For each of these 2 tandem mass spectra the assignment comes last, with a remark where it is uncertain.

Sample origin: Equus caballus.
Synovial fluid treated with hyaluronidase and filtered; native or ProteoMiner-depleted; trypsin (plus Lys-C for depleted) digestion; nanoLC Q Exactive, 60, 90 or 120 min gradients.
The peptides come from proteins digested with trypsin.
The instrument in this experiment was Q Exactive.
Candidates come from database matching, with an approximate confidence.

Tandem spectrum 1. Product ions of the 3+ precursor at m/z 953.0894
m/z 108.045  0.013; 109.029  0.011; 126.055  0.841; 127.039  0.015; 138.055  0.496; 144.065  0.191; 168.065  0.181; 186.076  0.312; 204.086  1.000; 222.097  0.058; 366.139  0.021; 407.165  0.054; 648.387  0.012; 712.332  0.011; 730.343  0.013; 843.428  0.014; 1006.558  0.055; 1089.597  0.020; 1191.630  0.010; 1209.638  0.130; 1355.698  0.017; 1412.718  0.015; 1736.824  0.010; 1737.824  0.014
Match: no peptide assigned

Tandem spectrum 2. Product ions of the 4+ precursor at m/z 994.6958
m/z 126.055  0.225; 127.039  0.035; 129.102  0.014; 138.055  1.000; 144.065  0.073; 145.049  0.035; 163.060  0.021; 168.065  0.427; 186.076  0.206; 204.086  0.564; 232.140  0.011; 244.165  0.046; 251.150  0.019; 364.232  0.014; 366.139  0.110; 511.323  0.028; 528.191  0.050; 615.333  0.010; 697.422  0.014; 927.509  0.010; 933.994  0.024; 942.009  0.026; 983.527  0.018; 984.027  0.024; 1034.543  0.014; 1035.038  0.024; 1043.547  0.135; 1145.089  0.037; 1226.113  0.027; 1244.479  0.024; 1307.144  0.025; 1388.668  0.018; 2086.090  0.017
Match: LHINHNNLTESVGPLPK plus an N-glycan near 2093 Da; its composition is open 0.90
Fragment assignments: [(129.102, "y(1)-H2O+"), (138.055, "ox HexNAc fragment"), (144.065, "ox HexNAc fragment"), (168.065, "ox HexNAc-2H2O"), (186.076, "ox HexNAc-H2O"), (204.086, "ox HexNAc"), (244.165, "y(2)+"), (251.150, "b(2)+"), (364.232, "b(3)+"), (366.139, "ox HexHexNAc"), (511.323, "y(5)+"), (528.191, "ox Hex2HexNAc"), (615.333, "b(5)+"), (697.422, "y(7)+"), (927.509, "y(9)+"), (942.009, "Y0++"), (1043.547, "Y1++"), (1145.089, "Y2++"), (1226.113, "Y3++"), (1307.144, "Y4++"), (2086.090, "Y1+")]